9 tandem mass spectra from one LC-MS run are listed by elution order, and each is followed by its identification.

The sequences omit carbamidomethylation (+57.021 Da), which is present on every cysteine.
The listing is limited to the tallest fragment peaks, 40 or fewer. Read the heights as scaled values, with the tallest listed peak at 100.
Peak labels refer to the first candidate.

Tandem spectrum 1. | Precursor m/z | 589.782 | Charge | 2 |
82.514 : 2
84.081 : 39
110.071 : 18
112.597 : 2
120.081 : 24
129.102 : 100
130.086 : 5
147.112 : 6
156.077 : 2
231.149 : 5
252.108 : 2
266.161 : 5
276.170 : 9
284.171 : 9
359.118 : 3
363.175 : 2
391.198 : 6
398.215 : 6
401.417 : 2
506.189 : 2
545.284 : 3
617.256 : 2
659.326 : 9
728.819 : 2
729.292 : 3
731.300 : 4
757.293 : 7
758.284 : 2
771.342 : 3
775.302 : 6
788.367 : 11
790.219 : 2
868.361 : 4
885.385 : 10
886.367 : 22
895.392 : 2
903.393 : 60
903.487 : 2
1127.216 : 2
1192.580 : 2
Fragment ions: 84.081 = imm(K-NH3), 110.071 = imm(H), 120.081 = imm(F), 129.102 = y1-H2O, 130.086 = y1-NH3, 147.112 = y1, 252.108 = b4-NH3^2, 266.161 = y2-H2O, 276.170 = b2, 284.171 = y2, 359.118 = int(DEN), 391.198 = b3, 398.215 = y3, 506.189 = int(DENF), 545.284 = y4, 617.256 = b5-NH3, 659.326 = y5, 771.342 = y6-NH3, 788.367 = y6, 885.385 = y7-H2O, 886.367 = y7-NH3, 895.392 = b7, 903.393 = y7
Proposed peptide: FKDENFNHK
Estimated confidence: 99%
Modifications: none | Elemental formula: C53H75N15O16 | Explained intensity: 88% | Observed mass: 1177.549 Da

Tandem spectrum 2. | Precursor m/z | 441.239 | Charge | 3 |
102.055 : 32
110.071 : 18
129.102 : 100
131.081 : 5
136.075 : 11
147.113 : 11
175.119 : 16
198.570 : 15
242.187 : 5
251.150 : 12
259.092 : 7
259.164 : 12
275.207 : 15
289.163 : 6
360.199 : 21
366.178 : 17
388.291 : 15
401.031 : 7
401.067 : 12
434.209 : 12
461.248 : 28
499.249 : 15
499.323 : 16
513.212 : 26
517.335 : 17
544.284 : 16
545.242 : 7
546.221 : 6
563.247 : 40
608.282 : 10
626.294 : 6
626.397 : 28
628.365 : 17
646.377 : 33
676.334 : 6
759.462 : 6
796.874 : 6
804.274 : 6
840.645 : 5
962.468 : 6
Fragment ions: 102.055 = imm(E), 129.102 = y1-H2O, 147.113 = y1, 275.207 = y2, 388.291 = y3, 434.209 = b4, 499.249 = b5-CH4SO, 499.323 = y4-H2O, 517.335 = y4, 545.242 = b5-H2O, 546.221 = b5-NH3, 563.247 = b5, 628.365 = y5-H2O, 646.377 = y5, 676.334 = b6, 759.462 = y6
Proposed peptide: KM(+15.99)SAEIEELKK
Estimated confidence: 99%
Modifications: oxidation on M2 | Elemental formula: C56H100N14O20S | Explained intensity: 54% | Observed mass: 1320.695 Da
Likely also present: LHDM(+15.99)LSM(+15.99)TANR, 3+, precursor 440.87. Ions: 175.119 = y1, 251.150 = b2, 289.163 = y2, 360.199 = y3, 366.178 = b3, 461.248 = y4, 513.212 = b4, 608.282 = y5, 626.294 = b5

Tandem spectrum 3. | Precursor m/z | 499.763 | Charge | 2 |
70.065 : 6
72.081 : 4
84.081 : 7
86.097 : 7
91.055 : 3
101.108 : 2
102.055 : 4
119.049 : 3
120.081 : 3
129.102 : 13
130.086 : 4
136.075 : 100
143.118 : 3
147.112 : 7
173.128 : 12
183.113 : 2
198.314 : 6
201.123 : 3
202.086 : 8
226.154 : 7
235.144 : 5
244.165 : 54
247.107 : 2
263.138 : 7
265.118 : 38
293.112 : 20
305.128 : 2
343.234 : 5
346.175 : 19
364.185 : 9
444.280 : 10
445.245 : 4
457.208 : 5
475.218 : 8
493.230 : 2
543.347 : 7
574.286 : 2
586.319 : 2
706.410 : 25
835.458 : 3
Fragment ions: 70.065 = imm(P), 72.081 = imm(V), 84.081 = imm(K-NH3), 101.108 = imm(K), 102.055 = imm(E), 129.102 = y1-H2O, 130.086 = y1-NH3, 136.075 = imm(Y), 147.112 = y1, 173.128 = int(VT-CO), 183.113 = int(VT-H2O), 201.123 = int(VT), 226.154 = y2-H2O, 235.144 = int(YV-CO), 244.165 = y2, 263.138 = int(YV), 265.118 = a2, 293.112 = b2, 343.234 = y3, 346.175 = int(YVT-H2O), 364.185 = int(YVT), 444.280 = y4, 493.230 = int(EYVT), 543.347 = y5, 706.410 = y6, 835.458 = y7
Proposed peptide: YEYVTVPK
Estimated confidence: 99%
Modifications: none | Elemental formula: C48H71N9O14 | Explained intensity: 86% | Observed mass: 997.511 Da

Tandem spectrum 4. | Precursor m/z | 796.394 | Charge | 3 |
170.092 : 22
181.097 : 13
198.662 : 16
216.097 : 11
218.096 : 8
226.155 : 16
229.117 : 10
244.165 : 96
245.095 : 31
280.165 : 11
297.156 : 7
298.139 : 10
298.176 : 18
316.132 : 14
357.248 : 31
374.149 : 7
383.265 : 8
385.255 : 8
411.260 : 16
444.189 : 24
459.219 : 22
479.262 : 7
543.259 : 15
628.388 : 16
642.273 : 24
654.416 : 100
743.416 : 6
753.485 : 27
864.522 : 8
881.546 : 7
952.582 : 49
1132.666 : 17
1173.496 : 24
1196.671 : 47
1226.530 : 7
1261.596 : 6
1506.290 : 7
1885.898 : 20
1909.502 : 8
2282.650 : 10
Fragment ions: 216.097 = b2, 226.155 = y2-H2O, 229.117 = int(VE), 244.165 = y2, 245.095 = int(PM(+15.99)), 280.165 = int(VPT-H2O), 297.156 = b3-H2O, 298.139 = b3-NH3, 298.176 = int(VPT), 316.132 = int(PM(+15.99)A), 357.248 = y3, 411.260 = int(PTVL), 444.189 = int(PM(+15.99)AQ), 543.259 = int(PM(+15.99)AQV), 642.273 = b6-NH3, 654.416 = y6, 753.485 = y7, 864.522 = y8-NH3, 881.546 = y8, 952.582 = y9, 1132.666 = y11-CH4SO, 1173.496 = b11-H2O, 1196.671 = y11
Proposed peptide: QSVENTSTQTDPM(+15.99)AQVPTVLPK
Estimated confidence: 90%
Modifications: oxidation on M13 | Elemental formula: C100H167N27O38S | Explained intensity: 76% | Observed mass: 2386.160 Da
Likely also present: NMQESSFSLSGAQYDDSRPIR, 3+, precursor 796.70. Ions: 374.149 = b3, 385.255 = y3, 628.388 = y5, 743.416 = y6, 1885.898 = y17

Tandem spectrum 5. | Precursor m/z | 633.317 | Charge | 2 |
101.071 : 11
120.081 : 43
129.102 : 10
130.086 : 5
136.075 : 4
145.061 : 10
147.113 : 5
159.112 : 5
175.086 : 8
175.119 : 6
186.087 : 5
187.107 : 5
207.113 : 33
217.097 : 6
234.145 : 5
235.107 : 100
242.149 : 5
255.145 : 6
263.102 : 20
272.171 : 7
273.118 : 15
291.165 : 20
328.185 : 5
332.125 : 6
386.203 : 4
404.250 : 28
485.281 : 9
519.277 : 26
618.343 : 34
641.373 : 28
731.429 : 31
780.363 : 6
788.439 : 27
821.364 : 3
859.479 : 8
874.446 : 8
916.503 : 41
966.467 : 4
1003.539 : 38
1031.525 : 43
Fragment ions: 101.071 = imm(Q), 120.081 = imm(F), 129.102 = y1-H2O, 130.086 = y1-NH3, 145.061 = int(SG), 147.113 = y1, 186.087 = int(GQ), 234.145 = y2, 235.107 = a2, 242.149 = int(QI), 263.102 = b2, 273.118 = int(SGQ), 291.165 = y3, 328.185 = int(IVD), 332.125 = b3-H2O, 386.203 = int(SGQI), 404.250 = y4, 519.277 = y5, 618.343 = y6, 731.429 = y7, 859.479 = y8, 916.503 = y9, 1003.539 = y10
Proposed peptide: DFSGQIVDIGSK
Estimated confidence: 90%
Modifications: none | Elemental formula: C55H88N14O20 | Explained intensity: 69% | Observed mass: 1264.619 Da

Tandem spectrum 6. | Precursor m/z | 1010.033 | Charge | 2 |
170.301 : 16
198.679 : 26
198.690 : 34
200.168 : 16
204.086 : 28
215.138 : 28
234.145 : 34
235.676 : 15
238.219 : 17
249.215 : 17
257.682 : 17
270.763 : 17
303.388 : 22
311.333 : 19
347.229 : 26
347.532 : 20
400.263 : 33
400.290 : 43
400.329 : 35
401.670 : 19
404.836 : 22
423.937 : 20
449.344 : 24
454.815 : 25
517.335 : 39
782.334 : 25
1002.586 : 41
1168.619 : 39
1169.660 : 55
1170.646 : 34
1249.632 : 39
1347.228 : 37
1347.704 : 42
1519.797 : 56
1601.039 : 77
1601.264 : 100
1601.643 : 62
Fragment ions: 215.138 = b2, 234.145 = y2, 347.229 = y3, 517.335 = y5, 1002.586 = y10
Proposed peptide: ITTGQTATNELDSGIAVLSK
Estimated confidence: 90%
Modifications: none | Elemental formula: C85H147N23O33 | Explained intensity: 14% | Observed mass: 2018.051 Da

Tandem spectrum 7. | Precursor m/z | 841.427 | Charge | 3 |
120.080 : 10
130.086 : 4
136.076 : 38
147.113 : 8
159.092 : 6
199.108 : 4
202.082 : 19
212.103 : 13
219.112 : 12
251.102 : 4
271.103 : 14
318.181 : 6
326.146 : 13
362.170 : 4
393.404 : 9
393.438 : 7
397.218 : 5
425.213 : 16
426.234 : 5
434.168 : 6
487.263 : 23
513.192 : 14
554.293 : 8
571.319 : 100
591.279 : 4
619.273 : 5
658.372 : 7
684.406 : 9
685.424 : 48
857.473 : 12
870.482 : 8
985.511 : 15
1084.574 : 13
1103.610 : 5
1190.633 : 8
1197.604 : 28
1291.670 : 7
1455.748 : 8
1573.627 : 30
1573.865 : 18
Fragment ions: 120.080 = imm(F), 130.086 = y1-NH3, 136.076 = imm(Y), 147.113 = y1, 219.112 = b2, 318.181 = b3, 362.170 = int(YPT), 426.234 = int(PTVQ), 513.192 = int(PNEGD), 619.273 = int(PTEGAY), 685.424 = y6, 857.473 = y8, 1197.604 = y11, 1455.748 = y13-H2O
Proposed peptide: FAVIYPTEGAYIPNEGDPTVQIK
Estimated confidence: 90%
Modifications: none | Elemental formula: C117H176N26O36 | Explained intensity: 35% | Observed mass: 2521.259 Da
Likely also present: NSSYFVDWIPNNVK, 2+, precursor 841.91. Ions: 202.082 = b2, 571.319 = y5, 684.406 = y6, 870.482 = y7, 985.511 = y8, 1084.574 = y9

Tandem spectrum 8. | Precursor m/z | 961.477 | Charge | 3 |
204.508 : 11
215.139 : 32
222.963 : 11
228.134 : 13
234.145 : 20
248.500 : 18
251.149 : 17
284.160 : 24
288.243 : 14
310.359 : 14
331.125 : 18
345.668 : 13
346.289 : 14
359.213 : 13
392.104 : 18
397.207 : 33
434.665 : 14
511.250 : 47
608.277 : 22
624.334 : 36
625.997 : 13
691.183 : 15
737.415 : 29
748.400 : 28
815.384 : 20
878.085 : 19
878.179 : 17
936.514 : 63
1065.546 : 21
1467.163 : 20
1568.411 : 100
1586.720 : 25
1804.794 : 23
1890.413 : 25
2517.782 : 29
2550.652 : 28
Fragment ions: 215.139 = b2, 234.145 = y2, 284.160 = b3-H2O, 331.125 = int(SEN), 397.207 = y3, 511.250 = y4, 624.334 = y5, 737.415 = y6, 936.514 = y8, 1065.546 = y9
Proposed peptide: LTSENFELLHINQDYEAQILNYSK
Estimated confidence: 90%
Modifications: none | Elemental formula: C129H196N32O43 | Explained intensity: 37% | Observed mass: 2881.409 Da

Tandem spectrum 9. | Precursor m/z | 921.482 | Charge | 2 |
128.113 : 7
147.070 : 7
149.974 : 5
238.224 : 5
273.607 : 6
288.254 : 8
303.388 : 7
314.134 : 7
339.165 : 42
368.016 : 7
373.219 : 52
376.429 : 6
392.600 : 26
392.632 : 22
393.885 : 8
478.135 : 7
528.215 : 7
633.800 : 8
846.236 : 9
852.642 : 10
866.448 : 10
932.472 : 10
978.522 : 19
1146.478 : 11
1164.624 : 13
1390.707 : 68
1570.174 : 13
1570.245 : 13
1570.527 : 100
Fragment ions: 314.134 = int(PES), 339.165 = b3, 373.219 = y3, 978.522 = y8, 1164.624 = y10, 1390.707 = y12
Proposed peptide: (-17.03)-QINLPESVLLTYDPTR
Estimated confidence: 90%
Modifications: cyclisation to pyroglutamate on the N-terminus | Elemental formula: C83H132N20O27 | Explained intensity: 39% | Observed mass: 1840.949 Da

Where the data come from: Sample from Schistosoma mansoni. Recorded for this sample: material: esophageal fragment of adult worm; time: adult, 45 days after mouse infection. Protein digestion was performed with trypsin. These spectra were measured on Q Exactive HF.